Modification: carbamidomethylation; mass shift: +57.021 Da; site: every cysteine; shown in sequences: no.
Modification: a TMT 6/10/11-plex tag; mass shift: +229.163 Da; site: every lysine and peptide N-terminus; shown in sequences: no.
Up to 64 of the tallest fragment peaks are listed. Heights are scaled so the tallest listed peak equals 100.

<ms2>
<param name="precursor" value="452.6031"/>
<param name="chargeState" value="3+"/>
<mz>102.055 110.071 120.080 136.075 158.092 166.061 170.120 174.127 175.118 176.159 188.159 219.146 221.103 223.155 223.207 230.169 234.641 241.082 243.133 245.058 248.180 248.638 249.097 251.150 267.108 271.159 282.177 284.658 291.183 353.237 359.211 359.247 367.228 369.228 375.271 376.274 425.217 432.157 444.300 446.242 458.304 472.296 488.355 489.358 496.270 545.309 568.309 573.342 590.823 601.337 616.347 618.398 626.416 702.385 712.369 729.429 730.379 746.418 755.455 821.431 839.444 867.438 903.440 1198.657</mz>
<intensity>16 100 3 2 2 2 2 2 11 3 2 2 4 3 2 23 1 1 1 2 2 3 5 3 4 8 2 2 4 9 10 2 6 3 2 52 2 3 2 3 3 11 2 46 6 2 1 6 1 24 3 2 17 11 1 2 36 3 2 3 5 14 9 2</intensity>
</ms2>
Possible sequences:
1. ELEEHLK: almost certain
Modified residues: only the fixed ones | Elemental formula: C55[13C]8H104N12[15N]2O18 | Theoretical neutral mass: 1354.7862 Da | Mass error: +0.9 ppm | Matched intensity: 76% | Measured neutral mass: 1354.787 Da
Labelled peaks: 102.055 [immonium E] | 110.071 [immonium H] | 223.155 [internal HL-CO] | 230.169 [whole tag] | 243.133 [internal LE] | 249.097 [internal EH-H2O] | 251.150 [internal HL] | 267.108 [internal EH] | 359.211 [b1] | 359.247 [y1-NH3] | 369.228 [y4-H2O++] | 376.274 [y1] | 425.217 [b5-H2O++] | 444.300 [a2] | 472.296 [b2] | 489.358 [y2] | 573.342 [a3] | 601.337 [b3] | 626.416 [y3] | 702.385 [a4] | 712.369 [b4-H2O] | 730.379 [b4] | 755.455 [y4] | 839.444 [a5] | 867.438 [b5]

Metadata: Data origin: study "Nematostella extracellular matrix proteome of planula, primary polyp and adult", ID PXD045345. The sample derives from Nematostella vectensis. The sample: material: decellularized mesoglea (extracellular matrix). The protease here was trypsin. Data acquired on Q Exactive.